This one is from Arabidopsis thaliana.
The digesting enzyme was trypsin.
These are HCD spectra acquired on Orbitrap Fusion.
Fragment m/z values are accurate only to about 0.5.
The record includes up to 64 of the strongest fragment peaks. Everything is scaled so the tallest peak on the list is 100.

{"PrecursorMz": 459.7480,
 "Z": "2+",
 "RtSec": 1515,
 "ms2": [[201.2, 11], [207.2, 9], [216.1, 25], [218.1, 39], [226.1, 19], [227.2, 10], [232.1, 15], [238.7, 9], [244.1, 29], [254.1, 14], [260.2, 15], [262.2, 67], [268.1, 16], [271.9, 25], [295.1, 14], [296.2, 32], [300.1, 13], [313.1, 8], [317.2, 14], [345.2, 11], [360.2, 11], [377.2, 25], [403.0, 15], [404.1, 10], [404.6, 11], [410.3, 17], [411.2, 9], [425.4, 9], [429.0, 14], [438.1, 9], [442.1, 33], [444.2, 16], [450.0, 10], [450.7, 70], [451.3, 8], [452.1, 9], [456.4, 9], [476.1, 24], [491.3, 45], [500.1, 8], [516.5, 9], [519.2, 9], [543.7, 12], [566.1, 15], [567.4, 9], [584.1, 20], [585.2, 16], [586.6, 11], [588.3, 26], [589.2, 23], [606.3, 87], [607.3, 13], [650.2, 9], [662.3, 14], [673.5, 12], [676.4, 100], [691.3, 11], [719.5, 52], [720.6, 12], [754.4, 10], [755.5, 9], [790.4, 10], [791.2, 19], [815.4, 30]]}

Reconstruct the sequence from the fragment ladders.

For the precursor at m/z 459.7480 in charge state 2+, the neutral mass is 917.481 Da.

We read the y series from the C-terminus, starting from water plus a proton (19.018):
y2 218.1: +199.1 = tentatively A + K/Q, order unknown
y3 317.2: +99.1 = V
y5 491.3: +174.1 = tentatively A + C, or S + S, order unknown
y6 606.3: +115.0 = D
y7 719.5: +113.2 = L/I
y8 790.4: +70.9 = A
From the end of the y ladder to the whole peptide (MH+): 128.1 = K/Q

Sequence with mass gaps: (K/Q)ALD{174.1}V{199.1}. Leu and Ile weigh the same, so both are written L.

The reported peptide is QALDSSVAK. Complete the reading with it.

174.1 Da is SS, whose residues add up to 174.064.
199.1 Da is AK, whose residues add up to 199.132.
Peptide mass: 917.482 Da (calculated).

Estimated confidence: 99%
Peaks accounted for: 218.1 y2+; 295.1 b3-H2O+; 296.2 b3-NH3+; 313.1 b3+; 317.2 y3+; 410.3 b4-H2O+; 450.7 parent-H2O++; 491.3 y5+; 606.3 y6+; 607.3 y6+ iso1; 719.5 y7+; 720.6 y7+ iso1; 754.4 b8-H2O+; 790.4 y8+